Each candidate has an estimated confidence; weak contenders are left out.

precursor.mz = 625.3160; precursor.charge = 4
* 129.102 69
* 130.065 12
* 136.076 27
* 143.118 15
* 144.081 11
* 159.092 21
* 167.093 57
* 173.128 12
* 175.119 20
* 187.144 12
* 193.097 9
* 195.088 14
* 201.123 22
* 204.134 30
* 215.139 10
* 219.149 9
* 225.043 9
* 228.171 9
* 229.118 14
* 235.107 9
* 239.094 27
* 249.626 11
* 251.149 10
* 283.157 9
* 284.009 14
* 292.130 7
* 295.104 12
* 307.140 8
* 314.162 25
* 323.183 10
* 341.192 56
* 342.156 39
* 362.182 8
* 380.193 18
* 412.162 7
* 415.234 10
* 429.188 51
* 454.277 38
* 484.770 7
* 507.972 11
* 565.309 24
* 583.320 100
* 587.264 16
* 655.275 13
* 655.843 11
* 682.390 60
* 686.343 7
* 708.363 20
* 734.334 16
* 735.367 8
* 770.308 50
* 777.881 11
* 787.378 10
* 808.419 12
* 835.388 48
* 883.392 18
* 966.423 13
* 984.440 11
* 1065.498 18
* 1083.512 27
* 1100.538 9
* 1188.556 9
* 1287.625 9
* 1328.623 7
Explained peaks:
  204.134 y2
  341.192 y3
  454.277 y4
  583.320 y5
  682.390 y6
  415.234 y7++
  777.881 b13++
  835.388 b14++
  129.102 y1-H2O
  323.183 y3-H2O
  565.309 y5-H2O
  283.157 y5-H2O++
  412.162 b3-H2O
  362.182 int. EIH-H2O
  380.193 int. EIH
Proposed peptide: [+58.0055]-HFSPEDLTVKVQDDFVEIHGK
How sure: 0.15
Could also be: HFSPEDLTVK[+58.0055]VQDDFVEIHGK, probability 0.10; other, probability 0.75
The doubt is over which residue is modified.

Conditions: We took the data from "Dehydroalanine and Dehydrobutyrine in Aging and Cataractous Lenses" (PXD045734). Organism: Homo sapiens. Experimental condition: material: lens fiber cells; extract: urea-insoluble fraction; lens region: inner nucleus. The proteins had been digested by trypsin. Instrument: Q Exactive, HCD.